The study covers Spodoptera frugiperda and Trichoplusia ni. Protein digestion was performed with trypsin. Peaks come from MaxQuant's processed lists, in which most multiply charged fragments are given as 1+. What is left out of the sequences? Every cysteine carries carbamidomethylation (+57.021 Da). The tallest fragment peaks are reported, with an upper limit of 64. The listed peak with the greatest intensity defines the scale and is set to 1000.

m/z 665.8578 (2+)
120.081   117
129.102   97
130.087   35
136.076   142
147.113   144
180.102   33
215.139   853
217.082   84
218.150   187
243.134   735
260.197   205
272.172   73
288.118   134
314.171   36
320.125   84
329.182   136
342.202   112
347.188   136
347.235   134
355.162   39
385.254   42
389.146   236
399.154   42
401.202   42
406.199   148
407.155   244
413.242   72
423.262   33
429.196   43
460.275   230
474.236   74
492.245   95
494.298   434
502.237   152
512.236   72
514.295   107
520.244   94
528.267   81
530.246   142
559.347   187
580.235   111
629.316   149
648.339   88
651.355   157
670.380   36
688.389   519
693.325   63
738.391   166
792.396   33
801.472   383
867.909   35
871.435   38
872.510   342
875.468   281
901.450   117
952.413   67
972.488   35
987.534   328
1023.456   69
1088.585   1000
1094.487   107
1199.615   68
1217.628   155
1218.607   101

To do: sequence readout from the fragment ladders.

Charge 2+ and m/z 665.8578 put the neutral mass of the precursor at 1329.701 Da.

y ladder from the C-terminus, baseline water + proton = 19.018:
y1 147.113: +128.095 = K
y2 218.150: +71.037 = A
y3 347.188: +129.038 = E
y4 460.275: +113.087 = L/I
y5 559.347: +99.072 = V
y6 688.389: +129.042 = E
y7 801.472: +113.083 = L/I
y8 872.510: +71.038 = A
y9 987.534: +115.024 = D
y10 1088.585: +101.051 = T
y11 1217.628: +129.043 = E
End of the y ladder to MH+: 113.08 = L/I

b fragments, read from the N-terminus, starting with one proton (1.007):
b2 243.134: +242.127 = possibly E + L/I, or K + N (order not shown)
b? 530.246: +287.112 = possibly T + W (order not shown)
b? 871.435: +341.189 = a stretch that the mass alone does not identify

The spectrum is assigned to LETDAIEVIEAK, calculated mass 1329.703 Da. The masses do not tell L from I, so that choice is not read from the ladders.

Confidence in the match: confident, 99%
Explained peaks: y1-18 129.102; y1-17 130.087; y1 147.113; a2 215.139; TD internal 217.082; y2 218.150; b2 243.134; TDA internal 288.118; AIE internal 314.171; y3-18 329.182; IEV internal 342.202; y3 347.188; TDAI internal 401.202; AIEV internal 413.242; DAIE internal 429.196; y4 460.275; b5-18 512.236; b5 530.246; y5 559.347; y6-18 670.380; y6 688.389; y7 801.472; b8 871.435; y8 872.510; y9 987.534; y10 1088.585; y11-18 1199.615; y11 1217.628